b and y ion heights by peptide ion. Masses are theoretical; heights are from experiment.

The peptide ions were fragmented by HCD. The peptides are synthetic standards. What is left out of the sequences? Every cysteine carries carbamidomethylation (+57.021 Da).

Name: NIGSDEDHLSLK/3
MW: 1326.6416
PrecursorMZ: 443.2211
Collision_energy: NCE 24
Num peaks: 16
147.113 74 y1
228.134 97 b2
260.197 26 y2
299.190 9 y5 2+
347.229 68 y3
356.703 30 y6 2+
421.224 48 y7 2+
460.313 49 y4
478.738 94 y8 2+
522.254 95 y9 2+
550.765 999 y10 2+
597.372 33 y5
607.307 38 y11 2+
712.399 44 y6
841.441 29 y7
956.468 55 y8

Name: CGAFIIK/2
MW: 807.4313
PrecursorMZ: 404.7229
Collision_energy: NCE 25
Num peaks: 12
147.113 999 y1
218.059 196 b2
260.197 517 y2
260.678 30 y4 2+
289.096 348 b3
296.197 22 y5 2+
373.281 233 y3
436.165 319 b4
520.349 387 y4
549.249 287 b5
591.386 463 y5
648.408 765 y6

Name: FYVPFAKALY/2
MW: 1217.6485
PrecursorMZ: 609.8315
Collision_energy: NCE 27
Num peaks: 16
182.081 64 y1
295.165 12 y2
311.139 999 b2
405.231 299 y7 2+
410.207 129 b3
454.766 97 y8 2+
462.753 9 b8 2+
494.297 34 y4
565.334 48 y5
712.403 43 y6
725.366 9 b6
809.456 976 y7
908.524 154 y8
924.498 53 b8
1037.582 52 b9
1071.587 12 y9

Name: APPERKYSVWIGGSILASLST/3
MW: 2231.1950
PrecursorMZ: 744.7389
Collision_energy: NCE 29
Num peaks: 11
120.066 323 y1
169.097 192 b2
207.098 448 y2
664.362 238 b11 2+
764.899 575 b14 2+
821.441 999 b15 2+
877.983 567 b16 2+
913.502 418 b17 2+
957.018 563 b18 2+
1013.560 226 b19 2+
1028.552 99 b9

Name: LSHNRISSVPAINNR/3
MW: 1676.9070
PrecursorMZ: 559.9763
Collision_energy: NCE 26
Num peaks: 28
175.119 23 y1
201.123 24 b2
289.162 5 y2
304.667 26 b5 2+
338.182 22 b3
342.693 999 y6 2+
361.209 28 b6 2+
392.227 23 y7 2+
403.205 42 y3
404.725 62 b7 2+
448.241 337 b8 2+
452.225 5 b4
497.775 391 b9 2+
516.289 103 y4
546.301 35 b10 2+
581.820 36 b11 2+
587.326 130 y5
608.326 7 b5
613.852 12 y11 2+
670.873 85 y12 2+
684.379 937 y6
739.403 109 y13 2+
782.919 47 y14 2+
808.442 11 b7
870.479 21 y8
895.474 59 b8
957.511 19 y9
994.543 249 b9

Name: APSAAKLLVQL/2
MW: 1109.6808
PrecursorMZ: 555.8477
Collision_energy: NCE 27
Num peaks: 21
132.102 759 y1
169.097 243 b2
256.129 120 b3
260.160 452 y2
327.166 227 b4
359.229 90 y3
376.737 32 b8 2+
398.203 73 b5
426.271 98 b9 2+
490.300 564 b10 2+
520.329 688 y10 2+
526.298 39 b6
585.397 26 y5
639.382 75 b7
713.492 93 y6
752.466 280 b8
784.529 325 y7
851.535 999 b9
855.566 148 y8
942.598 458 y9
1039.651 27 y10

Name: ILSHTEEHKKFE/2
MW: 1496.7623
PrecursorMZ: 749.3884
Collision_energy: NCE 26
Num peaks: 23
227.175 82 b2
295.129 123 y2
314.207 26 b3
423.224 349 y3
451.266 115 b4
538.280 116 b9 2+
551.319 149 y4
552.314 103 b5
592.788 250 y9 2+
602.328 938 b10 2+
636.304 999 y10 2+
675.862 816 b11 2+
681.357 87 b6
688.378 125 y5
692.846 259 y11 2+
810.399 150 b7
817.420 105 y6
946.463 115 y7
947.458 154 b8
1047.510 192 y8
1075.553 362 b9
1184.569 81 y9
1271.601 154 y10

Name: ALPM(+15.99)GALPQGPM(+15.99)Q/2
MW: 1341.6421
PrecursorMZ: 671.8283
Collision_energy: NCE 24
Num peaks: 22
147.076 71 y1
185.128 13 b2
282.181 7 b3
294.112 26 y2
391.165 153 y3
429.217 20 b4
448.186 262 y4
486.238 335 b5
557.275 279 b6
576.245 20 y5
670.359 501 b7
673.297 999 y6
767.412 12 b8
786.381 234 y7
857.419 4 y8
895.471 56 b9
914.440 20 y9
952.492 41 b10
1049.545 2 b11
1061.475 4 y10
1158.528 15 y11
1196.580 19 b12